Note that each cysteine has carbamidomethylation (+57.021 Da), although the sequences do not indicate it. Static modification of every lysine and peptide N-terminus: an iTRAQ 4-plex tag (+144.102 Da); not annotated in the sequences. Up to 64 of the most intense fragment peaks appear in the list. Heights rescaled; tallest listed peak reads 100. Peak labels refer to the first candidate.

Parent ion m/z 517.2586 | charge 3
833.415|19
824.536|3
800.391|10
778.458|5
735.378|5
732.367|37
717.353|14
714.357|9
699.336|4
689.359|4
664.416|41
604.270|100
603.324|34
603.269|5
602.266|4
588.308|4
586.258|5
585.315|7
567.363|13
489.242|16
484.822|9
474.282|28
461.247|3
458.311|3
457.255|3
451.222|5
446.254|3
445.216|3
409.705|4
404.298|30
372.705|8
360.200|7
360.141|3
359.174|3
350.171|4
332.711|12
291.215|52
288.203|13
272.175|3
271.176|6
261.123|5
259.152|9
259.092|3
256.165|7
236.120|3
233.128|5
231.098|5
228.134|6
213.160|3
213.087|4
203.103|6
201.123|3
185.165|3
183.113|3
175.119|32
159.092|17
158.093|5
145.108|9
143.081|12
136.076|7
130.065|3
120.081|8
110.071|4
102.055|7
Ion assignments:
m/z 175.119: y1 +R
m/z 288.203: y2 +L
m/z 474.282: y3 +W
m/z 603.324: y4 +E
m/z 732.367: y5 +E
m/z 833.415: y6 +T
m/z 259.152: b1 +N
m/z 360.200: b2 +T
m/z 489.242: b3 +E
m/z 604.270: b4 +D
m/z 717.353: b5 +L
m/z 158.093: y1-NH3
m/z 271.176: y2-NH3
m/z 457.255: y3-NH3
m/z 585.315: y4-H2O
m/z 714.357: y5-H2O
m/z 586.258: b4-H2O
m/z 699.336: b5-H2O
m/z 800.391: b6-H2O
m/z 461.247: a3
m/z 689.359: a5
m/z 203.103: internal TE-CO
m/z 213.087: internal TE-H2O
m/z 231.098: internal TE
m/z 259.092: internal EE
m/z 360.141: internal TEE
m/z 102.055: Imm-E
m/z 159.092: Imm-W
m/z 145.108: tag ion
Ranking: {"NTEDLTEEWLR": "99%"}
PTMs: only the fixed ones
Formula: C64[13C]3H104N17[15N]O24
Calculated monoisotopic mass: 1548.7542 Da
Error: -0.1 ppm
Matched intensity: 59%
Backbone bonds with an ion: 10 of 10
Protein's organism: Mus musculus
Neutral mass: 1548.754 Da
Stretches of unproven order: none

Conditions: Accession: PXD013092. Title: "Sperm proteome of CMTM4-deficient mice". The specimen is from Mus musculus. Experimental condition: material: sperm; itraq mix: Cmtm4 knockout and wild type. Digestion was done with trypsin. Analysis was carried out on Q Exactive.